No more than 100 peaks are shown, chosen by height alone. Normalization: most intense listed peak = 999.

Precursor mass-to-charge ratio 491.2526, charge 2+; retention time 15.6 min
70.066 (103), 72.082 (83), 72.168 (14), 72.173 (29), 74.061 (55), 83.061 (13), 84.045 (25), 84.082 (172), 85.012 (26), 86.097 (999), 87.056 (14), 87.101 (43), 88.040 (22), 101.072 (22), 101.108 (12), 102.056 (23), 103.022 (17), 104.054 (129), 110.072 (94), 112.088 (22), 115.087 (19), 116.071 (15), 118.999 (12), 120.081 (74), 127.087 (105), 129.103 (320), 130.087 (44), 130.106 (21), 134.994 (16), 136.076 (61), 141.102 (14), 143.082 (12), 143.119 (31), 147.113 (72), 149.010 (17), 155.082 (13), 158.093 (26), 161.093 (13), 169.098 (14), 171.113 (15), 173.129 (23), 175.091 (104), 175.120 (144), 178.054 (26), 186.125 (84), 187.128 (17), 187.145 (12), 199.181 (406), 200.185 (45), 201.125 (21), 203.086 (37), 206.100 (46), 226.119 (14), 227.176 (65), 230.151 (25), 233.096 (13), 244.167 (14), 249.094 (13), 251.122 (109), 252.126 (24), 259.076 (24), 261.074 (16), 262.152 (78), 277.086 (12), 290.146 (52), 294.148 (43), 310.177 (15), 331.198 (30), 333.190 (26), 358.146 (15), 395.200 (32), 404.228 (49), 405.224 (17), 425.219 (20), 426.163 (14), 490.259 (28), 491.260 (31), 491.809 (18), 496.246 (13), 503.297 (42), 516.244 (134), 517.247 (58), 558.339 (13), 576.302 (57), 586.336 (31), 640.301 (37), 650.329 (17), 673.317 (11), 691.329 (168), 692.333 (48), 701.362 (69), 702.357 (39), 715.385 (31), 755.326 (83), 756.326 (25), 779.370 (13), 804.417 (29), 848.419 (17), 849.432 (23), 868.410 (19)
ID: LLDGSTTM(+15.99)K (confidence 99%)
Chemical formula: C40H72N10O16S | Calculated mass: 980.4848 Da | Error: +5.9 ppm | Bonds covered: 7 of 8 | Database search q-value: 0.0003 | Protein's organism: Kuenenia stuttgartiensis | Order not shown by the fragments: G4-S5
What each peak is: 74.06 Imm-T, 84.08 Imm-K-NH3, 86.10 Imm-L/I, 87.10 Imm-L/I M+1, 88.04 Imm-D, 101.11 Imm-K, 104.05 Imm-M, 129.10 y1-H2O, 130.09 y1-NH3, 130.11 y1-H2O M+1, 147.11 y1, 199.18 a2, 200.19 a2 M+1, 227.18 b2, 230.15 y2-CH4SO, 294.15 y2, 331.20 y3-CH4SO, 395.20 y3, 496.25 y4, 576.30 y6-CH4SO, 640.30 y6, 691.33 y7-CH4SO, 692.33 y7-CH4SO M+1, 755.33 y7, 756.33 y7 M+1, 804.42 y8-CH4SO, 868.41 y8

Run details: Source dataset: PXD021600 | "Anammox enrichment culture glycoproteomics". The study covers Candidatus Kuenenia stuttgartensis and Candidatus Brocadia sapporoensis. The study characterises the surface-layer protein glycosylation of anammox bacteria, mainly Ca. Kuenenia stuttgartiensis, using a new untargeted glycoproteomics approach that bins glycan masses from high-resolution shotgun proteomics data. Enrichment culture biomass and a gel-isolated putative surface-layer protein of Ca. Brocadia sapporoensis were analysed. Conditions of this sample: material: enrichment culture biomass. Protein digestion was performed with trypsin. The spectra come from Q Exactive, and fragmentation was by HCD.